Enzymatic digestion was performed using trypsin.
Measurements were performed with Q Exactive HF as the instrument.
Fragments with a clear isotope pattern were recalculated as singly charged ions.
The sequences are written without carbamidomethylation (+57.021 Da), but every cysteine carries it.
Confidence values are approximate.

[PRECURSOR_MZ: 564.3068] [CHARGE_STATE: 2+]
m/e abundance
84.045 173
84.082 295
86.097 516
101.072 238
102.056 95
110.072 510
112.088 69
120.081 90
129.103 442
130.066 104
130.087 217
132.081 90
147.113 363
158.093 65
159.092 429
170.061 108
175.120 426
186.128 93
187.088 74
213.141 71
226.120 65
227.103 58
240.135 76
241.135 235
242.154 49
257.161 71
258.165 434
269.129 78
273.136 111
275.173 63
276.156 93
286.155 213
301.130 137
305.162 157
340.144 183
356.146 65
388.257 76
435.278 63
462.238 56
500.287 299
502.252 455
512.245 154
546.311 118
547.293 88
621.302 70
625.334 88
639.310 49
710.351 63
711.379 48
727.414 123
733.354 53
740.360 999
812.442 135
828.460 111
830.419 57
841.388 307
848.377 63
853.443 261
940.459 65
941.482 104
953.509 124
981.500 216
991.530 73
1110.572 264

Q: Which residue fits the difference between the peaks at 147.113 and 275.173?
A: The gap amounts to 128.060; the matching residue is glutamine (Q) at residue mass 128.059.

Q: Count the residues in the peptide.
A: Peptide length = 9 residues.

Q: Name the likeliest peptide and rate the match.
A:
1. REPEIDLQK 99%

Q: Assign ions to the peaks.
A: 740.360 b6, 86.097 L/I immonium, 129.103 y1-H2O, 147.113 y1, 84.082 K-NH3 immonium, 853.443 b7, 101.072 Q immonium, 130.087 y1-NH3, 981.500 b8, 286.155 b2, 84.045 E-H2O immonium, 512.245 b4, 953.509 a8, 102.056 E immonium, 625.334 b5, 269.129 b2-NH3, 388.257 y3, 257.161 y2-H2O, 112.088 R-NH3 immonium, 356.146 int EPE, 275.173 y2

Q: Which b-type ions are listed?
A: b2, b4, b5, b6, b7 and b8.